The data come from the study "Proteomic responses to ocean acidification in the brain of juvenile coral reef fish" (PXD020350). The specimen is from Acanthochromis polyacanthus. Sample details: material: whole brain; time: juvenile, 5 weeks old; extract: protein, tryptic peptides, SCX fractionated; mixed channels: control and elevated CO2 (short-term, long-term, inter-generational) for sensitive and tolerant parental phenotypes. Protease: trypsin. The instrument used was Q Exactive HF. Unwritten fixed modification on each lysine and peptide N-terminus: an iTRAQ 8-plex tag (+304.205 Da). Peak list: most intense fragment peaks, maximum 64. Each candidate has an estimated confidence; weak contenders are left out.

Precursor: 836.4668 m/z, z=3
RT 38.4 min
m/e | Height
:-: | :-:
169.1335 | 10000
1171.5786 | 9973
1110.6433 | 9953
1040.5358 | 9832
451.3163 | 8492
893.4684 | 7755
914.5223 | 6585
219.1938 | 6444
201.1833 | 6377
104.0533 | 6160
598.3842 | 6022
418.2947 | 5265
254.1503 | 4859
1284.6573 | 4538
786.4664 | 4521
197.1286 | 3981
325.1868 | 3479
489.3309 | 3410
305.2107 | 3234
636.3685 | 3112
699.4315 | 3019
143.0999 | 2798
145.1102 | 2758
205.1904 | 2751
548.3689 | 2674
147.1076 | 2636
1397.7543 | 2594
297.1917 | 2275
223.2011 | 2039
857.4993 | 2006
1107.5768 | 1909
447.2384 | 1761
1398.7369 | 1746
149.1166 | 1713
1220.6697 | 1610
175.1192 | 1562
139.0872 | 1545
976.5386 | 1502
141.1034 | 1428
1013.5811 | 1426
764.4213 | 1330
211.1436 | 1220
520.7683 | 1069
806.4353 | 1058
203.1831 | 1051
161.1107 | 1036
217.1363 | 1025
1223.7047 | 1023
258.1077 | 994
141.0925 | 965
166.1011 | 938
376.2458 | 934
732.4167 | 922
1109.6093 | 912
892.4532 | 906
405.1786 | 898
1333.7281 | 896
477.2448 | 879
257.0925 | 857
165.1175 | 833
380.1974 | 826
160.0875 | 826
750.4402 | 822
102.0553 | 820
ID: LAM[Oxidation]QEFMILPVGASTFK
Certainty: firm, 99%
Mods: oxidation on M3
Elemental formula: C101[13C]14H187N25[15N]2O30S2
Backbone bonds with an ion: 16 of 16
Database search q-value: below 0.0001
Precursor neutral mass: 2506.379 Da
Marked peaks:
* 102.06 = E immonium
* 104.05 = M immonium
* 169.13 = internal-PV-CO
* 197.13 = internal-PV
* 211.14 = internal-LP
* 254.15 = internal-PVG
* 258.11 = internal-QE
* 305.21 = whole tag
* 325.19 = internal-PVGA
* 405.18 = internal-QEF
* 418.29 = b1
* 451.32 = y1
* 489.33 = b2
* 598.38 = y2
* 636.37 = b3
* 699.43 = y3
* 764.42 = b4
* 786.47 = y4
* 857.50 = y5
* 893.47 = b5
* 914.52 = y6
* 976.54 = b6-CH4SO
* 1013.58 = y7
* 1040.54 = b6
* 1107.58 = b7-CH4SO
* 1110.64 = y8
* 1171.58 = b7
* 1284.66 = b8
* 1397.75 = b9